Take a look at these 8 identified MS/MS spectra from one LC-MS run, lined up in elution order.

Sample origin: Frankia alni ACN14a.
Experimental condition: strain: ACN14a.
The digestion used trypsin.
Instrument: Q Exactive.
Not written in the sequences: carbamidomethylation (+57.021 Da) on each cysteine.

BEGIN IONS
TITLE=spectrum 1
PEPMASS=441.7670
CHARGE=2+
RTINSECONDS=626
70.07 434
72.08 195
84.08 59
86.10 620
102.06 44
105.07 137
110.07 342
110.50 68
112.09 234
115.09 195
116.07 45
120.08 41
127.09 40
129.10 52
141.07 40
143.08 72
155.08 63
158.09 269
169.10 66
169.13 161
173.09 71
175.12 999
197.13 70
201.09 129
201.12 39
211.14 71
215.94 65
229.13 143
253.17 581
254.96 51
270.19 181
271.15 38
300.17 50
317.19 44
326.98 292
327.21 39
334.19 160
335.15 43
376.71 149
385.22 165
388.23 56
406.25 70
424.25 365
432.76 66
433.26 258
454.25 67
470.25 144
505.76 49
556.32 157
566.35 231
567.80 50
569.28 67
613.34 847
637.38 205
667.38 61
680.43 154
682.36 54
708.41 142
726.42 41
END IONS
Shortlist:
- LRGPAAAAR (99%)
Bonds covered: 7 of 8; Source protein: Serine-Carboxyl Peptidase (FRAAL0791, Q0RSK2); Protein's organism: Frankia alni; Neutral mass: 881.519 Da
Annotation: y1 = 175.12; y7 = 613.34; imm. L/I = 86.10; b2-NH3 = 253.17; imm. P = 70.07; y1-NH3 = 158.09; parent-NH3++ = 433.26; imm. R-NH3 = 112.09; b6 = 566.35; b7 = 637.38; AA-CO internal = 115.09; b2 = 270.19; y8++ = 385.22; y6 = 556.32; y8-NH3++ = 376.71; y2-NH3 = 229.13; b8 = 708.41; AA internal = 143.08; PA internal = 169.10; parent-H2O++ = 432.76; GP internal = 155.08; y4 = 388.23; y3-NH3 = 300.17; y3 = 317.19; GP-CO internal = 127.09; b3 = 327.21

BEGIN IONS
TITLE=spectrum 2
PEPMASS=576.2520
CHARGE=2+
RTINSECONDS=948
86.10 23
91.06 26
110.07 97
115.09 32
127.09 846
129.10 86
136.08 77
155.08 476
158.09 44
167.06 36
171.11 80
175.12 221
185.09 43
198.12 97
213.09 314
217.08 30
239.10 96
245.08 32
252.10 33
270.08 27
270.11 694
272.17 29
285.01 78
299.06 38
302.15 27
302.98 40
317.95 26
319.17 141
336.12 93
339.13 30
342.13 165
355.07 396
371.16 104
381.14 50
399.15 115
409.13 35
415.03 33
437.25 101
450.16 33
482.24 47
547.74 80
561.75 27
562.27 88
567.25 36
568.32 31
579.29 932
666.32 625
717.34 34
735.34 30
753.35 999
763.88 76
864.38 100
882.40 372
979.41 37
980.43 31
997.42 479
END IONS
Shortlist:
- GPDESSPYGSR (99%)
Bonds covered: 9 of 10; Source protein: 8-amino-7-oxononanoate synthase (FRAAL5974, Q0RD74); Protein's organism: Frankia alni; Neutral mass: 1150.489 Da
Annotation: y7 = 753.35; y5 = 579.29; a2 = 127.09; b3 = 270.11; y6 = 666.32; y9 = 997.42; b2 = 155.08; y8 = 882.40; PD internal = 213.09; y1 = 175.12; PDE internal = 342.13; y3 = 319.17; b4 = 399.15; a4 = 371.16; y8-H2O = 864.38; y5-NH3 = 562.27; y10++ = 547.74; imm. Y = 136.08; b4-H2O = 381.14; y4 = 482.24; y1-NH3 = 158.09; SP internal = 185.09; y9-H2O = 979.41; parent-H2O++ = 567.25; b3-H2O = 252.10; DE internal = 245.08; y7-H2O = 735.34; ES internal = 217.08; y3-NH3 = 302.15

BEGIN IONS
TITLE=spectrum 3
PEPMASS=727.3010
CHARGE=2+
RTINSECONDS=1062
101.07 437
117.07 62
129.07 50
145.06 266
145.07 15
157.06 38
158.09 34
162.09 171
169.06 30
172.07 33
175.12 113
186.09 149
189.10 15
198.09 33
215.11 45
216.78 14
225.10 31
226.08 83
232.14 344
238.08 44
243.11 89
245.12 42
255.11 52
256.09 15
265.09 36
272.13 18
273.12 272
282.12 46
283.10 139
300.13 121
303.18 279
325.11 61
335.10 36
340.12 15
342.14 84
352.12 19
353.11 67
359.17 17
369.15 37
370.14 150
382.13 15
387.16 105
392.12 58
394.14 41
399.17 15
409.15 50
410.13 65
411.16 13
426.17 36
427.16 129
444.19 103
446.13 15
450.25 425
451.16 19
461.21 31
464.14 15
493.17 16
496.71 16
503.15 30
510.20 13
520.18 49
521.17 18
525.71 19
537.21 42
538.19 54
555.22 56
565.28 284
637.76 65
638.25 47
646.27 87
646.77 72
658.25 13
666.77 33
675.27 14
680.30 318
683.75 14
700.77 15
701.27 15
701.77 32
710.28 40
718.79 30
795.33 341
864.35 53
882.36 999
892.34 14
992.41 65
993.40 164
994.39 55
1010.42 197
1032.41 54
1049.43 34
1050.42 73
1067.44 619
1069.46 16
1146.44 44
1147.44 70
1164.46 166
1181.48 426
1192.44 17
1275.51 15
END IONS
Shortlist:
- SGQNGQSDDDFAGR (99%)
Bonds covered: 12 of 13; Source protein: Transcription termination factor Rho (rho, Q0RD98); Protein's organism: Frankia alni; Neutral mass: 1452.587 Da
Annotation: y8 = 882.36; y10 = 1067.44; imm. Q = 101.07; y11 = 1181.48; y4 = 450.25; y2 = 232.14; y7 = 795.33; y6 = 680.30; y5 = 565.28; y3 = 303.18; b3 = 273.12; b2 = 145.06; y9 = 1010.42; y11-NH3 = 1164.46; y9-NH3 = 993.40; b4-NH3 = 370.14; GQ internal = 186.09; b5-NH3 = 427.16; GQN internal = 300.13; y1 = 175.12; b4 = 387.16; b5 = 444.19; QN internal = 243.11; y12-H2O++ = 646.27; y10-NH3 = 1050.42; y12-NH3++ = 646.77; y9-H2O = 992.41; a2 = 117.07; b6-NH3 = 555.22; y8-H2O = 864.35; b3-H2O = 255.11; AG internal = 129.07; y2-NH3 = 215.11; a3 = 245.12; b4-H2O = 369.15; b5-H2O = 426.17; y10-H2O = 1049.43; y1-NH3 = 158.09; NG internal = 172.07; parent-NH3++ = 718.79; y10-NH3++ = 525.71; a4 = 359.17; y9-H2O++ = 496.71; b3-NH3 = 256.09; y13-NH3++ = 675.27

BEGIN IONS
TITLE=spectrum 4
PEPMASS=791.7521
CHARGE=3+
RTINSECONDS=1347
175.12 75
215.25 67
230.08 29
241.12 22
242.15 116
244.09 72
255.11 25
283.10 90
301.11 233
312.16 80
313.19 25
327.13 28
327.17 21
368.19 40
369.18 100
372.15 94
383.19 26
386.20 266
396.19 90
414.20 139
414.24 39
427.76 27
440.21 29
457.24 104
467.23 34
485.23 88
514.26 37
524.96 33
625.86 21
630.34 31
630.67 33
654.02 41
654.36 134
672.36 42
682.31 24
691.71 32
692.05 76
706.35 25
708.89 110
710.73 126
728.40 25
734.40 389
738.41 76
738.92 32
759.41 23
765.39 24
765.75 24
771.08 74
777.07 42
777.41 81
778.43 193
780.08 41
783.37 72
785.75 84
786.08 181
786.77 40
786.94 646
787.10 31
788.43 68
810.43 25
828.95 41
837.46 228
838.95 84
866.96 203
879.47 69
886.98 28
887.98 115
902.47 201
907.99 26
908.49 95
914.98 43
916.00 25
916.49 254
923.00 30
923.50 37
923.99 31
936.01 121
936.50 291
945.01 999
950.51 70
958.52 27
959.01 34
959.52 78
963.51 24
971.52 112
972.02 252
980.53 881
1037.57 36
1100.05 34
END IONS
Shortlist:
- GDAGLAGGTTPPAGPGSRPVSRPAAR (99%)
Bonds covered: 14 of 25; Source protein: DUF3817 domain-containing protein (FRAAL2100, Q0RNY6); Protein's organism: Frankia alni; Neutral mass: 2372.234 Da
Annotation: y20++ = 945.01; y21++ = 980.53; y16++ = 786.94; y24+++ = 734.40; y20-NH3++ = 936.50; a5 = 386.20; y19++ = 916.49; y21-NH3++ = 972.02; b4 = 301.11; y17++ = 837.46; y16-NH3++ = 778.43; parent-NH3+++ = 786.08; b5 = 414.20; y13++ = 654.36; y23+++ = 710.73; y20-H2O++ = 936.01; AGL internal = 242.15; y18++ = 887.98; y21-H2O++ = 971.52; a6 = 457.24; b4-H2O = 283.10; b5-H2O = 396.19; b6 = 485.23; parent-H2O+++ = 785.75; y15++ = 738.41; y1 = 175.12; b3 = 244.09; b10-H2O = 783.37; y18-NH3++ = 879.47; y17-NH3++ = 828.95; y4 = 414.24; b6-H2O = 467.23; b25++ = 1100.05; y19-NH3++ = 907.99; AGLA internal = 313.19; b9-H2O = 682.31; y12++ = 625.86

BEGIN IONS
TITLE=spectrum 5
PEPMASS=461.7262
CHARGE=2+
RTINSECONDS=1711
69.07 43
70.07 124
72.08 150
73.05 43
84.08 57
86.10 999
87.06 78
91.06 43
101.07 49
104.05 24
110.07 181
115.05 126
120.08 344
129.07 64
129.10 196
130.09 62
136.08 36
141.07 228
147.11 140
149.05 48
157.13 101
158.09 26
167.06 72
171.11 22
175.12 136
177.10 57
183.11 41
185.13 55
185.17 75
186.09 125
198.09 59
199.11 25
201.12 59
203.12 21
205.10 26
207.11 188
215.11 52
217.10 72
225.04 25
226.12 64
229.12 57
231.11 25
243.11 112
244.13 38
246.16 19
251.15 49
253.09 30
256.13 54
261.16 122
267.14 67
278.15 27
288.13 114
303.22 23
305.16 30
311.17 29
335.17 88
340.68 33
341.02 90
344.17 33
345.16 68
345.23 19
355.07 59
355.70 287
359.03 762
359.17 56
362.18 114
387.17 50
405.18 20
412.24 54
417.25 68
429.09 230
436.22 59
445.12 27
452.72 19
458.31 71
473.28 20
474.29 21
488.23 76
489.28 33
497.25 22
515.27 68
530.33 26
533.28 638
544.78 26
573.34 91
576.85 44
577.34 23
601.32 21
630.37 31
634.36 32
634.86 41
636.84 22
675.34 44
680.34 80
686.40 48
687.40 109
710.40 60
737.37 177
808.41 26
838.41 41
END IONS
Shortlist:
- GGAGFPTGMK (99%)
Bonds covered: 8 of 9; Source protein: NADH-quinone oxidoreductase subunit F (nuoF, Q0RRW3); Protein's organism: Frankia alni; Neutral mass: 921.438 Da
Annotation: y5 = 533.28; imm. F = 120.08; y1-H2O = 129.10; y7 = 737.37; y1 = 147.11; b2 = 115.05; b3 = 186.09; imm. P = 70.07; b4 = 243.11; y3 = 335.17; y6 = 680.34; a2 = 87.06; y5-H2O = 515.27; y5++ = 267.14; y1-NH3 = 130.09; y4 = 436.22; imm. K-NH3 = 84.08; PTG internal = 256.13; a4 = 215.11; PTGM internal = 387.17; y6++ = 340.68; y2 = 278.15; y8 = 808.41; a3 = 158.09; imm. M = 104.05; parent-H2O++ = 452.72

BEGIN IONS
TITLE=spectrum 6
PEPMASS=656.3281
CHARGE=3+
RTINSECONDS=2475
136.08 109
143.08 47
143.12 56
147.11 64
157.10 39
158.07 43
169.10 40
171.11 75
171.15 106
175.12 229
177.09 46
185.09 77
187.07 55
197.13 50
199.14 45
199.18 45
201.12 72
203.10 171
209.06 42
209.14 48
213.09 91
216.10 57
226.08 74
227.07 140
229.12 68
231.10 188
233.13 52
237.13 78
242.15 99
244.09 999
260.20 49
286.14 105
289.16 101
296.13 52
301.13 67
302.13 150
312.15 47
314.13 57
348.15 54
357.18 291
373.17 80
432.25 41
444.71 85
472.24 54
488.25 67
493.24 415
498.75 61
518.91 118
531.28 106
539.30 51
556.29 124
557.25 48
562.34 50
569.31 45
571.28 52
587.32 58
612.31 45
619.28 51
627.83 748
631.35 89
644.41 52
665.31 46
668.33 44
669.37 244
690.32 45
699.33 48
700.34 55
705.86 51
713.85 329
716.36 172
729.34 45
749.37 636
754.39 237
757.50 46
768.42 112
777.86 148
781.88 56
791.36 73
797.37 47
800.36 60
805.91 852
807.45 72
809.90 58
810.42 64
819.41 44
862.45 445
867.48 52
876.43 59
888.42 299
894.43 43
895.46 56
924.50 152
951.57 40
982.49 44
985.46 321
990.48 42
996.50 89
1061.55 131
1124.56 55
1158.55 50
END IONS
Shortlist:
- DQILAGDLRPGDEVPSER (90%)
Bonds covered: 12 of 17; Source protein: Transcriptional regulator (GntR-family) (FRAAL1728, Q0RPZ8); Protein's organism: Frankia alni; Neutral mass: 1965.962 Da
Annotation: b2 = 244.09; y15++ = 805.91; y11++ = 627.83; y14++ = 749.37; y16++ = 862.45; y9++ = 493.24; y13++ = 713.85; y9 = 985.46; b3 = 357.18; y1 = 175.12; y6 = 716.36; b2-NH3 = 227.07; GDL internal = 286.14; QI internal = 242.15; y8++ = 444.71; PS internal = 185.09; b2-H2O = 226.08; DL-CO internal = 201.12; DL internal = 229.12; y4 = 488.25; y5 = 587.32; PSE internal = 314.13; a2 = 216.10; PSE-H2O internal = 296.13; y10++ = 571.28; VP internal = 197.13; y6-NH3 = 699.33; PS-CO internal = 157.10

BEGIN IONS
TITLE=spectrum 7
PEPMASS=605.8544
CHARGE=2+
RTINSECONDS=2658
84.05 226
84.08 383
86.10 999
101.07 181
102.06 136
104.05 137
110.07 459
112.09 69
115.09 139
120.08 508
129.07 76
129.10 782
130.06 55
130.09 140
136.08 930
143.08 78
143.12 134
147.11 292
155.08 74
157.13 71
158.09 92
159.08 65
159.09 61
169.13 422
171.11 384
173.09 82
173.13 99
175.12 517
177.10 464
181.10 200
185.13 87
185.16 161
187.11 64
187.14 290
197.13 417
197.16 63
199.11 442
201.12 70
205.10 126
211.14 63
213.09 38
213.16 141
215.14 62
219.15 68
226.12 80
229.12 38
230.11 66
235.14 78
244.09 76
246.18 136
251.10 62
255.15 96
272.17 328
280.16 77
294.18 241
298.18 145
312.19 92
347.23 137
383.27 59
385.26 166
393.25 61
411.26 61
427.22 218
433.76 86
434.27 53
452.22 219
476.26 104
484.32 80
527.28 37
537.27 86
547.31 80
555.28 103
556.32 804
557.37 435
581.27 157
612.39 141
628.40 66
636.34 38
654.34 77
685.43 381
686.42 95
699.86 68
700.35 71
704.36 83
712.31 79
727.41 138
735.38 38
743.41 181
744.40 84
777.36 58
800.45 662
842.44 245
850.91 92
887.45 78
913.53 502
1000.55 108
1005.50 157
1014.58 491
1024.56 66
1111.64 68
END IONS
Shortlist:
- VPTLDGAPLTVK (99%)
Bonds covered: 10 of 11; Source protein: Chaperone protein DnaJ (dnaJ, Q0RBC2); Protein's organism: Frankia alni; Neutral mass: 1209.694 Da
Annotation: imm. L/I = 86.10; y11++ = 556.32; y1-H2O = 129.10; y8 = 800.45; y9 = 913.53; y10 = 1014.58; y5 = 557.37; a2 = 169.13; b2 = 197.13; imm. K-NH3 = 84.08; y7 = 685.43; y1 = 147.11; PTL-H2O internal = 294.18; PTLD internal = 427.22; b3 = 298.18; y1-NH3 = 130.09; y3 = 347.23; y2 = 246.18; PTLDGA internal = 555.28; PTL internal = 312.19; GAP internal = 226.12; b3-H2O = 280.16; b7 = 654.34; DGA internal = 244.09; y11 = 1111.64; y6 = 628.40; b4 = 411.26; b4-H2O = 393.25; a4 = 383.27; b7-H2O = 636.34

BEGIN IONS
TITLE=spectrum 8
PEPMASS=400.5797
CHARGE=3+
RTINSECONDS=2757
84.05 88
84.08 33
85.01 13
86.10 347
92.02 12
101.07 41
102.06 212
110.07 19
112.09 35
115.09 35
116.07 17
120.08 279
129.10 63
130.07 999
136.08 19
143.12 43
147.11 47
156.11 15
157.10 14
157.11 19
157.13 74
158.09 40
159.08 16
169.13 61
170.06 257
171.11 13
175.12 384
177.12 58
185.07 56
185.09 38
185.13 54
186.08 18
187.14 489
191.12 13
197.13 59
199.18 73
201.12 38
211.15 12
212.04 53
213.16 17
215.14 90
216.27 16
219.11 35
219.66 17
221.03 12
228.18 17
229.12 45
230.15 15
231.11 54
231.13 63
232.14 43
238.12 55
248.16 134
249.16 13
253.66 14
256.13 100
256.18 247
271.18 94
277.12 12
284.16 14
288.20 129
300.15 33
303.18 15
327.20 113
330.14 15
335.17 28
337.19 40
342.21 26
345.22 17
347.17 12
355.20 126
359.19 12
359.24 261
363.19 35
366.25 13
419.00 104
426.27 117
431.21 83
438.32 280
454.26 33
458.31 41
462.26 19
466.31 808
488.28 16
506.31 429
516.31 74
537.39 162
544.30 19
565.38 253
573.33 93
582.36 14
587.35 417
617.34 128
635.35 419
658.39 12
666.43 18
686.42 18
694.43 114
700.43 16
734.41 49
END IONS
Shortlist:
- RVPLVEFAIR (99%)
Bonds covered: 8 of 9; Source protein: DNA primase (dnaG, Q0RP59); Protein's organism: Frankia alni; Neutral mass: 1198.717 Da
Annotation: b4 = 466.31; y4 = 506.31; y5 = 635.35; y1 = 175.12; imm. L/I = 86.10; a4 = 438.32; b2-NH3++ = 120.08; y3 = 359.24; b5 = 565.38; b2 = 256.18; imm. E = 102.06; a5 = 537.39; y2 = 288.20; y5-H2O = 617.34; b6 = 694.43; y2-NH3 = 271.18; imm. E-H2O = 84.05; AI-CO internal = 157.13; VP-CO internal = 169.13; VP internal = 197.13; b3++ = 177.12; AI internal = 185.13; y6 = 734.41; VE internal = 229.12; y1-NH3 = 158.09; VE-CO internal = 201.12; FA internal = 219.11; imm. R-NH3 = 112.09; y3-NH3 = 342.21; y1-H2O = 157.11; a6 = 666.43; a2 = 228.18; LV internal = 213.16; y4++ = 253.66; FA-CO internal = 191.12; EF internal = 277.12